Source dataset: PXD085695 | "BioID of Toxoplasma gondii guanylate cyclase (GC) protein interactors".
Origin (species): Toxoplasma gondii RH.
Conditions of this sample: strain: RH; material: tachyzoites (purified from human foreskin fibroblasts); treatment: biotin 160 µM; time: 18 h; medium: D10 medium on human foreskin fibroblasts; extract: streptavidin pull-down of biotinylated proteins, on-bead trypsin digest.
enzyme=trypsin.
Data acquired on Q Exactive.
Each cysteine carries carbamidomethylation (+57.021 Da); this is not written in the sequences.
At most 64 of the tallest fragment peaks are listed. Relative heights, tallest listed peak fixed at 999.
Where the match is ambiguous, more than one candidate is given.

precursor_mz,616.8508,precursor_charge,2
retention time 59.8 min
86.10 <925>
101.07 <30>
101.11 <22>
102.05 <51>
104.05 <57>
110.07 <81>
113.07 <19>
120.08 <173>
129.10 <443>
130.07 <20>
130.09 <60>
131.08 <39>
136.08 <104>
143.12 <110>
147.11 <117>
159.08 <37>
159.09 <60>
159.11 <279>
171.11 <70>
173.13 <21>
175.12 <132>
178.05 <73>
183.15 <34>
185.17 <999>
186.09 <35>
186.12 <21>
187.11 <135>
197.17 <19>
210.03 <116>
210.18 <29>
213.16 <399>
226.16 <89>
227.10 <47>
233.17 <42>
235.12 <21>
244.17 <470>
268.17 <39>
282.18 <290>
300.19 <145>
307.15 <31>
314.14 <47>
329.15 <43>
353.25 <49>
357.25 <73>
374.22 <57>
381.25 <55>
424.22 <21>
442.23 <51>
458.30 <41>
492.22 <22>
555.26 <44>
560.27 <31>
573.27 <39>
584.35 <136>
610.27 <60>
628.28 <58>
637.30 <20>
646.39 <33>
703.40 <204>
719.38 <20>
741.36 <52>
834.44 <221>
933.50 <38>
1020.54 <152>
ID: LVSVMGSTTLPK
Assignment confidence: 0.99
Modifications: none
Molecular formula: C54H97N13O17S
Theoretical neutral mass: 1231.6846 Da
Precursor error: +2.0 ppm
Share of listed intensity explained: 70%
Bond coverage: 8 of 11
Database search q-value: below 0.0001
Measured neutral mass: 1231.687 Da
Assigned peaks: 86.10 -> immonium L/I; 101.11 -> immonium K; 104.05 -> immonium M; 129.10 -> y1-18; 130.09 -> y1-17; 147.11 -> y1; 159.11 -> internal VS-28; 185.17 -> a2; 187.11 -> internal VS; 213.16 -> b2; 226.16 -> y2-18; 244.17 -> y2; 282.18 -> b3-18; 300.19 -> b3; 357.25 -> y3; 381.25 -> b4-18; 458.30 -> y4; 703.40 -> y7; 834.44 -> y8; 933.50 -> y9; 1020.54 -> y10